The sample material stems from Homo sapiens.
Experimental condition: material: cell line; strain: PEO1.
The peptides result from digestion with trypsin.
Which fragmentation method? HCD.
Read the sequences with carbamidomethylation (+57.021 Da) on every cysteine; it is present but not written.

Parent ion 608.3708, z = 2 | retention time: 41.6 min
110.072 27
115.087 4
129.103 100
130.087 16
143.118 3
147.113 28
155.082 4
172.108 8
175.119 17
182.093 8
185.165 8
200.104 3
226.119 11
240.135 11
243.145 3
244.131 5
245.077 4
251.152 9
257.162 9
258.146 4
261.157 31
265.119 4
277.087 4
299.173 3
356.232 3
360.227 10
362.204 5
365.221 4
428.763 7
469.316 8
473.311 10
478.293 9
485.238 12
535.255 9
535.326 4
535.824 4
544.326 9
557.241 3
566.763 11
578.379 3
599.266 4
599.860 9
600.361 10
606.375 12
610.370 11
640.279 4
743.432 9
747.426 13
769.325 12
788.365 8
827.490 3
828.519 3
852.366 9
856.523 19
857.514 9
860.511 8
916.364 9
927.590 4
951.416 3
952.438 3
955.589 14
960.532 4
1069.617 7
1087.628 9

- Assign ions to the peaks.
  y1 = 147.113 | y2 = 261.157 | y3 = 360.227 | y4 = 473.311 | y5 = 610.370 | y6 = 747.426 | y7 = 860.511 | y10 = 1087.628 | y10^2 = 544.326 | b3 = 257.162 | b4 = 356.232 | b5 = 469.316 | b6 = 606.375 | b7 = 743.432 | b8 = 856.523 | b8^2 = 428.763 | b9 = 955.589 | b9^2 = 478.293 | b10 = 1069.617 | b10^2 = 535.326 | y1-H2O = 129.103 | y1-NH3 = 130.087 | y2-H2O = 243.145 | y2-NH3 = 244.131 | b3-NH3 = 240.135 | a6 = 578.379 | a8 = 828.519 | a9 = 927.590 | p-NH3^2 = 599.860 | LH internal = 251.152 | immonium H = 110.072 | b10^2 iso1 = 535.824 | p-NH3^2 iso1 = 600.361

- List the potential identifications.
  KGAVLHHLVNK - 99%

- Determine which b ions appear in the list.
  b3, b4, b5, b6, b7, b8, b9 and b10.

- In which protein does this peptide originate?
  Chromosome alignment-maintaining phosphoprotein 1 (CHAMP1, Q96JM3), residues 721 to 731.

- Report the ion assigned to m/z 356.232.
  That's b4 at m/z 356.232, in other words the first 4 residues (KGAV), charge 1+.